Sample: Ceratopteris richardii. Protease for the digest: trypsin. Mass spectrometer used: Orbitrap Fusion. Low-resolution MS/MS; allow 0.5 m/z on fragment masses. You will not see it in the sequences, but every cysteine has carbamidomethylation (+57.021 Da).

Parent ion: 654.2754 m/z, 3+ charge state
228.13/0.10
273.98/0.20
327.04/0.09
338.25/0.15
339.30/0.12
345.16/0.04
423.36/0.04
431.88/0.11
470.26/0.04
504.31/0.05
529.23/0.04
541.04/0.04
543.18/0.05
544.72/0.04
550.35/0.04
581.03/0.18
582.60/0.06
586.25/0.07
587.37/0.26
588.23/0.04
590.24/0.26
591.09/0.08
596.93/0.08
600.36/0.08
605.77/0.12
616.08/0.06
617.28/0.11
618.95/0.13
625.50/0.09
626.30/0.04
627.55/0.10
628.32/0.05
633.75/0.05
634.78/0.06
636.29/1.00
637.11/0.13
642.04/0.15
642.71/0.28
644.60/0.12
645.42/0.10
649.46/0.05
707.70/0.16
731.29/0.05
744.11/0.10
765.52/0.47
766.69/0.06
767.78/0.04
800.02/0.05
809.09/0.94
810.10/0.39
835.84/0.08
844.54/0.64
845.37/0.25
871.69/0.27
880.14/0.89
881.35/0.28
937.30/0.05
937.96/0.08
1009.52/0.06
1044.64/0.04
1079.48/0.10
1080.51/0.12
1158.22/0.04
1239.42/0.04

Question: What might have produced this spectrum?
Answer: SDAASDENSHSENLENNK - almost certain

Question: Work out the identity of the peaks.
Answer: 504.31 -> y4, 617.28 -> y5, 731.29 -> y6, 586.25 -> y10^2+, 707.70 -> y12^2+, 765.52 -> y13^2+, 809.09 -> y14^2+, 844.54 -> y15^2+, 880.14 -> y16^2+, 937.30 -> y17^2+, 625.50 -> y17^3+, 273.98 -> b3, 345.16 -> b4, 431.88 -> b5, 327.04 -> b4-18, 529.23 -> b6-18

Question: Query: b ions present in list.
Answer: b3, b4 and b5.